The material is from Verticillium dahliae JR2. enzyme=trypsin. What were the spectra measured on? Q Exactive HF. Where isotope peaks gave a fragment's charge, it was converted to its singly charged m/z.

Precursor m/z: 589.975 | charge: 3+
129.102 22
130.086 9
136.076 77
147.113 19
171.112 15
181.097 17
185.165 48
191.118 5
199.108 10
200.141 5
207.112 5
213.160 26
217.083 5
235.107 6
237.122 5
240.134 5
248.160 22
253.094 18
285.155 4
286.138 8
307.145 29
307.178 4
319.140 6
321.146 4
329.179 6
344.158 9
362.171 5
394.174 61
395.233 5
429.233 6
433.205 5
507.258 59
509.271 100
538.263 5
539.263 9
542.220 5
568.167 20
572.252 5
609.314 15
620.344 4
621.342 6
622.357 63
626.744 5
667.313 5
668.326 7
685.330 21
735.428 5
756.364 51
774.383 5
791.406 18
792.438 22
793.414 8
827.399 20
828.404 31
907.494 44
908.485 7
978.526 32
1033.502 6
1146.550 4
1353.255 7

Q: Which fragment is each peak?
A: 147.113 [y1], 248.160 [y2], 395.233 [y3], 509.271 [y5], 622.357 [y6], 735.428 [y7], 907.494 [y9], 978.526 [y10], 213.160 [b2], 429.233 [b4], 1033.502 [b10], 1146.550 [b11], 129.102 [y1-H2O], 130.086 [y1-NH3], 609.314 [b6-H2O], 185.165 [a2], 171.112 [int(GL)], 181.097 [int(PT-H2O)], 199.108 [int(PT)], 207.112 [int(YA-CO)], 217.083 [int(SE)], 235.107 [int(YA)], 286.138 [int(N[Deamidated]GL)], 344.158 [int(PTY-H2O)], 362.171 [int(PTY)], 433.205 [int(PTYA)], 136.076 [Imm-Y]

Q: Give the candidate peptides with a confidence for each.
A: LVSEPTYAN[Deamidated]GLIGGFTK
Estimated confidence: 98%

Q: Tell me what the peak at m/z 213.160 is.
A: The ion b2 accounts for m/z 213.160: the first 2 residues (LV), charge 1+.